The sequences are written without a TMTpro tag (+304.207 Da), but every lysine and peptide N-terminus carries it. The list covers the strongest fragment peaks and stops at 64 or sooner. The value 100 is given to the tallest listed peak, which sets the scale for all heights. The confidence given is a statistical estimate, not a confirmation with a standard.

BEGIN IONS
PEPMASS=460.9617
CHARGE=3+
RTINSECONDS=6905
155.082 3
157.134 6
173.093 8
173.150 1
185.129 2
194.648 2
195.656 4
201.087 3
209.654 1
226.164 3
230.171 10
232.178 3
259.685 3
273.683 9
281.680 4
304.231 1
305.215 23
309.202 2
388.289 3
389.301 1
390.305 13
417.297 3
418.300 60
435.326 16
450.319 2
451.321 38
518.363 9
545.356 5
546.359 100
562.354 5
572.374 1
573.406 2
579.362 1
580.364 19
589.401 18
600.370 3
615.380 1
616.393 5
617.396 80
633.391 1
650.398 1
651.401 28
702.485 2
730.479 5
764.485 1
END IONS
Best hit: LQAIAEK, probability 0.85; or LQALAEK, probability 0.15
The I/L forms fit the peaks equally well.
Modifications: only the fixed ones | Calculated mass: 1379.8633 Da | Mass error: -0.1 ppm | Cleavages seen: 6 of 6 | Order taken from the database: none
Fragment ions (top candidate): y1+ (451.321); y1++ (226.164); y2+ (580.364); y3+ (651.401); y4+ (764.485); b1+ (418.300); b2+ (546.359); b3+ (617.396); b4+ (730.479); y2-H2O+ (562.354); y2-H2O++ (281.680); y3-H2O+ (633.391); b3-NH3+ (600.370); a1+ (390.305); a2+ (518.363); a3+ (589.401); a4+ (702.485); internal AI-CO (157.134); internal AE-CO (173.093); internal AI (185.129); internal AE (201.087); tag ion (305.215)

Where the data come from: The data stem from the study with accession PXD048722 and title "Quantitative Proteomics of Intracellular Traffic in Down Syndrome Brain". Sample organism: Mus musculus. Recorded for this sample: strain: Ts65Dn x B6C3F1 offspring; material: cerebral cortex synaptic fraction; extract: Triton-insoluble synaptic fraction. Protease: trypsin. Spectra were acquired on Orbitrap Fusion.